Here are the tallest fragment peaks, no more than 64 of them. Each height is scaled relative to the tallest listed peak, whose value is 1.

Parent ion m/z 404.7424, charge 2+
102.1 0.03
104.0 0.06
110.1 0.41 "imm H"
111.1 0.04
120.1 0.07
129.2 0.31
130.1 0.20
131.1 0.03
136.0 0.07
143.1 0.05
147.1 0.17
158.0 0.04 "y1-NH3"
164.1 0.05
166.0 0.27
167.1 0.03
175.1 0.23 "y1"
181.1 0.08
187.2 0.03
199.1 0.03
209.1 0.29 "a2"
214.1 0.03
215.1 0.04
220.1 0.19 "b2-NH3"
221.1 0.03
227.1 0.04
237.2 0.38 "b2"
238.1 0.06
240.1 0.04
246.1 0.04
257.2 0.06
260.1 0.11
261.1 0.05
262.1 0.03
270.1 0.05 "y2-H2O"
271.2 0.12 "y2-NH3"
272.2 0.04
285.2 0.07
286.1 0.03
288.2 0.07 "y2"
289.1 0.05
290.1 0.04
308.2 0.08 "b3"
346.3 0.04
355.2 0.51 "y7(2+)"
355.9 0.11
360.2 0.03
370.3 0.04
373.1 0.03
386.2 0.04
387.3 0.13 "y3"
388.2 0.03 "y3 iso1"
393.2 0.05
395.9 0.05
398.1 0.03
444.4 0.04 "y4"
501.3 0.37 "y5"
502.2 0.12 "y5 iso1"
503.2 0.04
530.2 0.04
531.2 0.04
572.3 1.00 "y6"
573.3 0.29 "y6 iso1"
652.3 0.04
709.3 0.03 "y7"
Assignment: VHAGGVIR 99%
Mods: none | Chemical formula: C35H61N13O9 | Monoisotopic mass: 807.4715 Da | Precursor mass error: -1.6 ppm | Matched intensity: 60% | Bonds covered: 7 of 7 | From protein: Titin (TTN, Q8WZ42) | Location: 17463-17470 | Precursor neutral mass: 807.470 Da | Order not fixed by the main ion series: none

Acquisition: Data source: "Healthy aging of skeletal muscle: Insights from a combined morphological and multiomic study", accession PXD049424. Sample: Homo sapiens. Sample conditions: material: skeletal muscle biopsy; clinical group: healthy (no neuromuscular disorder); extract: whole tissue protein lysate, tryptic digest. Enzyme used for proteolysis: trypsin. Setup: Orbitrap Fusion Lumos, HCD. MS2 resolution: low (0.5 m/z tolerance).